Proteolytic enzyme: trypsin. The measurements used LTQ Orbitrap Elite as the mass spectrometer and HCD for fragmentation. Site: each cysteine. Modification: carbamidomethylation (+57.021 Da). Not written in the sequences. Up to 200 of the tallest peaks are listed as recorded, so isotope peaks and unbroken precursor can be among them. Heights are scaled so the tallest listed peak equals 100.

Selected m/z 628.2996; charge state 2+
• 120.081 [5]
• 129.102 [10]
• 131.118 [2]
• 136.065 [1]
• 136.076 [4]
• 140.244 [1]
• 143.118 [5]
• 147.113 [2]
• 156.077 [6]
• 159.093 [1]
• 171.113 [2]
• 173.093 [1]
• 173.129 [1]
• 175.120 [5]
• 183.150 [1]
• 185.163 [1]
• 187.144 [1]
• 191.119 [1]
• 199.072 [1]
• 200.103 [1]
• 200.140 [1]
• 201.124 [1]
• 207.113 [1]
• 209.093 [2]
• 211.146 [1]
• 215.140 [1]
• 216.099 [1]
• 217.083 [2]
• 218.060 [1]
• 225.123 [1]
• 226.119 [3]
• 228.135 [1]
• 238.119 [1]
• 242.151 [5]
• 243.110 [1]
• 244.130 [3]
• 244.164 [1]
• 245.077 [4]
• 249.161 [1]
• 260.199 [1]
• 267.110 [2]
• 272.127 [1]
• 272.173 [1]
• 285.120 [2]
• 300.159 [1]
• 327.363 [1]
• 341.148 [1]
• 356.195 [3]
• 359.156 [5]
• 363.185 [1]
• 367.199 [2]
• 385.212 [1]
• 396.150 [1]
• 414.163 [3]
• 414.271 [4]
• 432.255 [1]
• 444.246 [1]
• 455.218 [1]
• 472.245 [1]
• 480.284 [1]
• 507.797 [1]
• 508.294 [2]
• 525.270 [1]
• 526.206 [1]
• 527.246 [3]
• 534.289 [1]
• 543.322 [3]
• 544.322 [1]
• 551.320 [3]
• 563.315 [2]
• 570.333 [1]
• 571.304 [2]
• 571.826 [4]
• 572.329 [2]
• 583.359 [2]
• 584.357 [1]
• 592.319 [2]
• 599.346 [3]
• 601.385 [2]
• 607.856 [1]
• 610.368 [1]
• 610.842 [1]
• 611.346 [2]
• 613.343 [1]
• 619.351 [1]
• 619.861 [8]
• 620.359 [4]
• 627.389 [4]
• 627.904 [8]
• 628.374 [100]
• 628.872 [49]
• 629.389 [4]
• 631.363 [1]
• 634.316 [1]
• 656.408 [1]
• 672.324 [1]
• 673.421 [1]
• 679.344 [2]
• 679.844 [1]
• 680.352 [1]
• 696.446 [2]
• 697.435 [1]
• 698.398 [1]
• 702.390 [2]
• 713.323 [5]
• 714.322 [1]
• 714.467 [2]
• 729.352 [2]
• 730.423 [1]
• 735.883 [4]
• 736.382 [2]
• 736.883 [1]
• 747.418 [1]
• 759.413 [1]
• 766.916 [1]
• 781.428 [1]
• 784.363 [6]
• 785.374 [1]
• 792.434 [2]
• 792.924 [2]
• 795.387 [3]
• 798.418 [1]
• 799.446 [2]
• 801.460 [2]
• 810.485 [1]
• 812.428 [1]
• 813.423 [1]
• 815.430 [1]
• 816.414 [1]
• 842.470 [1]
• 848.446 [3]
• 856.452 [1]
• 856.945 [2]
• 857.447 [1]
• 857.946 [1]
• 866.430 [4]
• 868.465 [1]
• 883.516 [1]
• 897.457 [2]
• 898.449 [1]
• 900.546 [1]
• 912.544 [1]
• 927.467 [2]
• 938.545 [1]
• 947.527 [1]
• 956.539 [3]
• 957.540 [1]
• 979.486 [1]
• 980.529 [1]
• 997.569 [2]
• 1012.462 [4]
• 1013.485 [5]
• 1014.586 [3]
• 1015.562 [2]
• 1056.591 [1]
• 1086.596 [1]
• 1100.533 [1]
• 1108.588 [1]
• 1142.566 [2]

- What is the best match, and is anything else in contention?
    DKDLAWIEEH (99%)

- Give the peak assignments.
  156.077: y1
159.093: immonium W
226.119: b2-H2O
244.130: b2
267.110: y2-H2O
285.120: y2
341.148: b3-H2O
359.156: b3
396.150: y3-H2O
414.163: y3
444.246: a4
455.218: b4-NH3
472.245: b4
525.270: b5-H2O
527.246: y4
713.323: y5
714.322: y5 isotope
729.352: b6
784.363: y6
897.457: y7
1012.462: y8
1100.533: b9